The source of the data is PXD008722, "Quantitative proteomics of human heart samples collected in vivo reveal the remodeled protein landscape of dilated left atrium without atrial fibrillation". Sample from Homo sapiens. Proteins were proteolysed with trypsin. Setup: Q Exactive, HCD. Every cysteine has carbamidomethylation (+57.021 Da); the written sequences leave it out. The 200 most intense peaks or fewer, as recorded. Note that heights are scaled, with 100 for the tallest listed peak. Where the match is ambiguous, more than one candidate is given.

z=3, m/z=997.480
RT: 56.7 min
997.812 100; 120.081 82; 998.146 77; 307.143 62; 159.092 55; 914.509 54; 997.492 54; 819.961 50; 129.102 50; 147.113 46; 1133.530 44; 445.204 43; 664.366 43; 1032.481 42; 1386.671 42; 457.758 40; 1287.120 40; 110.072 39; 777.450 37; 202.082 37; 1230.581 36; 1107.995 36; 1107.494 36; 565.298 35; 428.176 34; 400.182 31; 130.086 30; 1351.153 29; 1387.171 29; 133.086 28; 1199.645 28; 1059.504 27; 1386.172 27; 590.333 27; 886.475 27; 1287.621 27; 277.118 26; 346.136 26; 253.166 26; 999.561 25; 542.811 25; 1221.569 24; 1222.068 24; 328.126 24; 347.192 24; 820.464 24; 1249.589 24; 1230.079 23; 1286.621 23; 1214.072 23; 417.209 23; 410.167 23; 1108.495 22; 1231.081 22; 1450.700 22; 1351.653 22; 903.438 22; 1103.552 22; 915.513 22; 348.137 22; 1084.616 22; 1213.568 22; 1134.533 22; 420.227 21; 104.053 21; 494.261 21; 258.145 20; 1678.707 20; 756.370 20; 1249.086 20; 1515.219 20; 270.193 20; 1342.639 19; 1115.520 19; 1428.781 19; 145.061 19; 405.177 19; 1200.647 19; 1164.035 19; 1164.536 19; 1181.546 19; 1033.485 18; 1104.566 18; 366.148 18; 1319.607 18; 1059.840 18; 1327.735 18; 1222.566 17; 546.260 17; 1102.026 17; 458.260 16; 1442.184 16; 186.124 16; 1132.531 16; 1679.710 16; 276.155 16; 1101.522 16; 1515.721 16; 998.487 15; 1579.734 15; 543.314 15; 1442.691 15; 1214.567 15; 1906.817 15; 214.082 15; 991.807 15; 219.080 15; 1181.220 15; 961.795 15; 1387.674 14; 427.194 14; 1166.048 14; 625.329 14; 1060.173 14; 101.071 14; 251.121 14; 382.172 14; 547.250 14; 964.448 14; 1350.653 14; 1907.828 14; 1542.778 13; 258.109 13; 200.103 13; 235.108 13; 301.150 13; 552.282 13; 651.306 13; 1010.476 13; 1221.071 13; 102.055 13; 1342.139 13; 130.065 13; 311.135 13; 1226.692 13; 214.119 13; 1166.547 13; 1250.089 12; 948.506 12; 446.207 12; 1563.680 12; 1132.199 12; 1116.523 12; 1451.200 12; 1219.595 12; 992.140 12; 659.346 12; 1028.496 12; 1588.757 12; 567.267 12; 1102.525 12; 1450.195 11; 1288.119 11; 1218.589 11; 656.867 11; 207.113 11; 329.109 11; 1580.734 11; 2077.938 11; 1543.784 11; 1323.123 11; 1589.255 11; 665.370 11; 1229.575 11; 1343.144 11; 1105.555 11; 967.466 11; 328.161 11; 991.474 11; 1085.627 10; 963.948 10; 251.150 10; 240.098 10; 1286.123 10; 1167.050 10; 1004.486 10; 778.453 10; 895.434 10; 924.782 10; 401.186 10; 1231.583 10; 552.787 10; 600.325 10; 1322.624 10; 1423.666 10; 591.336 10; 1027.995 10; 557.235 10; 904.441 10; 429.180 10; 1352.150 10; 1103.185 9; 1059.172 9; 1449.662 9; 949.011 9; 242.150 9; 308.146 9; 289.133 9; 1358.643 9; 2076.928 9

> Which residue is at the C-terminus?
Lysine [K].

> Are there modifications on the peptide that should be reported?
Yes. To report: deamidation on N15.

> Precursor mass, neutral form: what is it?
2989.418 Da, which is the difference m/z − 1.00728 multiplied by 3.

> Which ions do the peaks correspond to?
147.113 y1, 276.155 y2, 347.192 y3, 494.261 y4, 565.298 y5, 664.366 y6, 777.450 y7, 914.509 y8, 457.758 y8^2, 1084.616 y10, 542.811 y10^2, 1199.645 y11, 600.325 y11^2, 656.867 y12^2, 1542.778 y14, 270.193 b2, 625.329 b5, 756.370 b6, 903.438 b7, 1032.481 b8, 1133.530 b9, 567.267 b9^2, 1319.607 b10, 1563.680 b12, 1678.707 b13, 1906.817 b15, 2076.928 b17, 1107.494 b18^2, 1164.035 b19^2, 1213.568 b20^2, 1249.086 b21^2, 1322.624 b22^2, 129.102 y1-18, 130.086 y1-17, 258.145 y2-18, 253.166 b2-17, 1115.520 b9-18, 651.306 b10-18^2, 1004.486 a8, 991.474 parent-18^3, 251.150 internal IH, 277.118 internal FE, 102.055 immonium E, 104.053 immonium M, 110.072 immonium H, 120.081 immonium F, 159.092 immonium W, 458.260 y8^2 13C, 543.314 y10^2 13C, 665.370 y6 13C, 778.453 y7 13C, 904.441 b7 13C, 915.513 y8 13C, 991.807 parent-18^3 13C, 992.140 parent-18^3 13C2, 1033.485 b8 13C, 1085.627 y10 13C, 1107.995 b18^2 13C, 1108.495 b18^2 13C2, 1116.523 b9-18 13C, 1134.533 b9 13C, 1164.536 b19^2 13C, 1200.647 y11 13C, 1214.072 b20^2 13C, 1214.567 b20^2 13C2, 1249.589 b21^2 13C, 1250.089 b21^2 13C2, 1323.123 b22^2 13C, 1543.784 y14 13C, 1679.710 b13 13C, 1907.828 b15 13C, 2077.938 b17 13C

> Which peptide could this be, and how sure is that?
- LRPEEMFETWEDDLN(deam)GIHIVAFAEK | near certain, 99%

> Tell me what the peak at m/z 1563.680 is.
Assignment for m/z 1563.680: b12, i.e. the first 12 residues (LRPEEMFETWED), charge 1+.